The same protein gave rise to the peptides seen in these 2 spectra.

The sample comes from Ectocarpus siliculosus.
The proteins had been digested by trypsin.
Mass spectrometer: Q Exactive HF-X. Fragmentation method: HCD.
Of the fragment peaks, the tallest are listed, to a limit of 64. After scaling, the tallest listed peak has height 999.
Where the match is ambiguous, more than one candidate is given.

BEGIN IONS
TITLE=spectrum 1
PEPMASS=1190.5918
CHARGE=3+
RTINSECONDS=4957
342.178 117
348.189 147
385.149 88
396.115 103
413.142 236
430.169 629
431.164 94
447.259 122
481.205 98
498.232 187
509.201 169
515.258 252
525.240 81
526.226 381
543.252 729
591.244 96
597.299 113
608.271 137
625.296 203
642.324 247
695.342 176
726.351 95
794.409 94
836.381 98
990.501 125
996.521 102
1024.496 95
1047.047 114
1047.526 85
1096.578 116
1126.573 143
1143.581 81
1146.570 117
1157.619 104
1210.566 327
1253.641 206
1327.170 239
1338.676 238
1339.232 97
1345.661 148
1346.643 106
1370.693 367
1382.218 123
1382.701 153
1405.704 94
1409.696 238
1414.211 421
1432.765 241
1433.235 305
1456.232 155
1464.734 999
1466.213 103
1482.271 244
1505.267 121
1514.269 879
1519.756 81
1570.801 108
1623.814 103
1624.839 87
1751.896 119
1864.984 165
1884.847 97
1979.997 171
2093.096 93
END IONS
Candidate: SNNNIVTSSFEGQVIDIQTLAKGETEVTM(+15.99)VNSK (99%)
Assignments: 342.178 internal NNI; 348.189 y3; 413.142 b4-17; 430.169 b4; 447.259 y4; 515.258 a5; 525.240 b5-18; 526.226 b5-17; 543.252 b5; 625.296 b6-17; 642.324 b6; 695.342 y6; 726.351 b7-17; 794.409 y7; 990.501 y18(2+); 1024.496 y9; 1047.047 y19(2+); 1096.578 y20(2+); 1146.570 y11-64; 1210.566 y11; 1253.641 y23(2+); 1327.170 y24(2+); 1338.676 y12; 1370.693 y25(2+); 1382.218 y26-64(2+); 1405.704 y26-17(2+); 1409.696 y13; 1414.211 y26(2+); 1456.232 y27-17(2+); 1464.734 y27(2+); 1482.271 y28-64(2+); 1505.267 y28-18(2+); 1514.269 y28(2+); 1570.801 y29(2+); 1623.814 y15; 1751.896 y16; 1864.984 y17; 1979.997 y18; 2093.096 y19

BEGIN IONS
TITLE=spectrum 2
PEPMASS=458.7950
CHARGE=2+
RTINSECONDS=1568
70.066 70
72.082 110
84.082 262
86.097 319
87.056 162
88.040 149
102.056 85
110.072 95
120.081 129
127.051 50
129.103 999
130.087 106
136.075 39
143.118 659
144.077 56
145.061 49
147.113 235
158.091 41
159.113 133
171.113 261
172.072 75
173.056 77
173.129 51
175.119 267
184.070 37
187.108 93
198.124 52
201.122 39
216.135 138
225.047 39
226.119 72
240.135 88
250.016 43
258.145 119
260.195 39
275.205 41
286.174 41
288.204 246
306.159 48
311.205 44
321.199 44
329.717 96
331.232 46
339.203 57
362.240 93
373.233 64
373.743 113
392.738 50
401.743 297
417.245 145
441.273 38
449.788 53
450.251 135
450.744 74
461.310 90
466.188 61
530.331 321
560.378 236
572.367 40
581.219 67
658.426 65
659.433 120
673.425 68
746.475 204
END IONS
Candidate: GLSVVVSKK (99%)
Assignments: 72.082 immonium V; 84.082 immonium K-17; 86.097 immonium L/I; 129.103 y1-18; 130.087 y1-17; 143.118 a2; 147.113 y1; 171.113 b2; 240.135 b3-18; 258.145 b3; 275.205 y2; 286.174 internal SVV; 339.203 b4-18; 362.240 y3; 373.743 y7(2+); 449.788 parent-18(2+); 461.310 y4; 560.378 y5; 746.475 y7

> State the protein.
Cytochrome f (petA, D1J7B1).

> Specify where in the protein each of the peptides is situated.
SNNNIVTSSFEGQVIDIQTLAKGETEVTMVNSK (197-229), GLSVVVSKK (240-248).

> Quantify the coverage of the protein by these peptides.
Coverage 13% (42/315 residues).